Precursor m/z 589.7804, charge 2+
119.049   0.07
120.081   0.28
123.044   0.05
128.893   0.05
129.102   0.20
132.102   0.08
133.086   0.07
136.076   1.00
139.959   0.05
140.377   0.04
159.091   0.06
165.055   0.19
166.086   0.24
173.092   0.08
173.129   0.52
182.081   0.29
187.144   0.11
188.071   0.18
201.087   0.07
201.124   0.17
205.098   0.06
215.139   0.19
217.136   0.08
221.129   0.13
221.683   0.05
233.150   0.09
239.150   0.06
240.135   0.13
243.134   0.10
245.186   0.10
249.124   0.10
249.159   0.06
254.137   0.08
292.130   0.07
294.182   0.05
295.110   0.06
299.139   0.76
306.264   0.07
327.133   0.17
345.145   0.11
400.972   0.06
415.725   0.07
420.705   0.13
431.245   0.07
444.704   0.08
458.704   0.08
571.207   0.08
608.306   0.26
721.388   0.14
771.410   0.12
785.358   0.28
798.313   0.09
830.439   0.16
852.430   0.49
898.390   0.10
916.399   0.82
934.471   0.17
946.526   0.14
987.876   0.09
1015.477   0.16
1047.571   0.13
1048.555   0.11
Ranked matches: {"YYMIGEQKF": "99%"}
Elemental formula: C56H79N11O15S
Calculated mass: 1177.5478 Da
Intensity explained: 33%
Cleavages seen: 5 of 8
Organism: Homo sapiens
Order not fixed by the main ion series: G5-Q7
Peak annotations:
119.049   0.07 none
120.081   0.28 imm F
123.044   0.05 none
128.893   0.05 none
129.102   0.20 none
132.102   0.08 none
133.086   0.07 none
136.076   1.00 imm Y
139.959   0.05 none
140.377   0.04 none
159.091   0.06 none
165.055   0.19 none
166.086   0.24 y1
173.092   0.08 none
173.129   0.52 none
182.081   0.29 none
187.144   0.11 none
188.071   0.18 none
201.087   0.07 none
201.124   0.17 none
205.098   0.06 none
215.139   0.19 none
217.136   0.08 none
221.129   0.13 none
221.683   0.05 none
233.150   0.09 none
239.150   0.06 none
240.135   0.13 none
243.134   0.10 none
245.186   0.10 none
249.124   0.10 none
249.159   0.06 none
254.137   0.08 none
292.130   0.07 none
294.182   0.05 y2
295.110   0.06 none
299.139   0.76 a2
306.264   0.07 none
327.133   0.17 b2
345.145   0.11 none
400.972   0.06 none
415.725   0.07 none
420.705   0.13 none
431.245   0.07 none
444.704   0.08 none
458.704   0.08 none
571.207   0.08 none
608.306   0.26 y5
721.388   0.14 y6
771.410   0.12 none
785.358   0.28 none
798.313   0.09 none
830.439   0.16 none
852.430   0.49 y7
898.390   0.10 none
916.399   0.82 none
934.471   0.17 none
946.526   0.14 none
987.876   0.09 none
1015.477   0.16 none
1047.571   0.13 none
1048.555   0.11 none

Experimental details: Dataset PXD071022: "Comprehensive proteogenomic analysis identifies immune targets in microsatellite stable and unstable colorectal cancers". Sample origin: Homo sapiens. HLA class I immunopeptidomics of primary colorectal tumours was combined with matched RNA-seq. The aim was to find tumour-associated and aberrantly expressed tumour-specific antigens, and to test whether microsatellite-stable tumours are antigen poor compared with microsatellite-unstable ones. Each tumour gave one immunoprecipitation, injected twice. Experimental condition: material: primary tumor tissue (sigmoid colon); clinical group: colon adenocarcinoma; extract: HLA class I peptides (W6/32 immunoprecipitation). Protease digestion: not performed. The spectra were recorded on Orbitrap Ascend.